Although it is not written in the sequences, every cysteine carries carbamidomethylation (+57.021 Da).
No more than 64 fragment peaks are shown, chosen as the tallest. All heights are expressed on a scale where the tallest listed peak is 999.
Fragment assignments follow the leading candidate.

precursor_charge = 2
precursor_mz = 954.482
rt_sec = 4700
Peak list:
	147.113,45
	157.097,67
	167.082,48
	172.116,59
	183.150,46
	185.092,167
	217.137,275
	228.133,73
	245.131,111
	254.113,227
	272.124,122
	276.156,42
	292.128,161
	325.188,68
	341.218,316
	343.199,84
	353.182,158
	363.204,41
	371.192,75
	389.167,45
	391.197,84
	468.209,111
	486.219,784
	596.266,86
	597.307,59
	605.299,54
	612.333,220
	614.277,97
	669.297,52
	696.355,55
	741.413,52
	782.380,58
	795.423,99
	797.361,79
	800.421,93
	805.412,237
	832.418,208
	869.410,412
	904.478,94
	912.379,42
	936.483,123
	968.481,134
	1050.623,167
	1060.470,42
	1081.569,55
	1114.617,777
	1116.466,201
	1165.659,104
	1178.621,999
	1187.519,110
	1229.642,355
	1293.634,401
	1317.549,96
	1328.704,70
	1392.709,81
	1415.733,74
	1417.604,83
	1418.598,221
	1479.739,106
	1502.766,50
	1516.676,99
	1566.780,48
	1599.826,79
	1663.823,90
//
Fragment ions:
y1 +K: 147.113
y2 +E: 276.156
y5 +M(+15.99)M(+15.99)V: 669.297
y6 +L: 782.380
y7 +S: 869.410
y8 +V: 968.481
y9 +L: 1081.569
y10 +P: 1178.621
y11 +D: 1293.634
y12 +V: 1392.709
y13 +S: 1479.739
y14 +S: 1566.780
y15 +P: 1663.823
y15^2+: 832.418
b2 +ML: 245.131
y5-CH4SO: 605.299
y7-CH4SO: 805.412
y8-CH4SO: 904.478
y10-CH4SO: 1114.617
y11-CH4SO: 1229.642
y15-CH4SO: 1599.826
y15-CH4SO^2+: 800.421
b6-H2O: 597.307
a2: 217.137
PSS-H2O internal: 254.113
PSS internal: 272.124
PSSV internal: 371.192
SSVD internal: 389.167
PSSVD internal: 486.219
Best hit: MLPSSVDPLVSLM(+15.99)M(+15.99)VEK
Estimated probability: 0.99
Alternative assignments: none found
Mods: oxidation on M13 and oxidation on M14
Share of listed intensity explained: 63%
Bond coverage: 13 of 16
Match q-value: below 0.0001

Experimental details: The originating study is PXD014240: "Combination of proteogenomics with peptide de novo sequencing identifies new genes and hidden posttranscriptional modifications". The specimen is from Sordaria macrospora. Mycelium ground in liquid nitrogen, buffer extraction, ethanol precipitation, trypsin or GluC digestion; fractionated peptides on Ultimate 3000 nanoLC with Q Exactive HF, or unfractionated on Orbitrap Fusion Lumos for label-free quantification and PRM; PEAKS searches. The sample was digested using trypsin.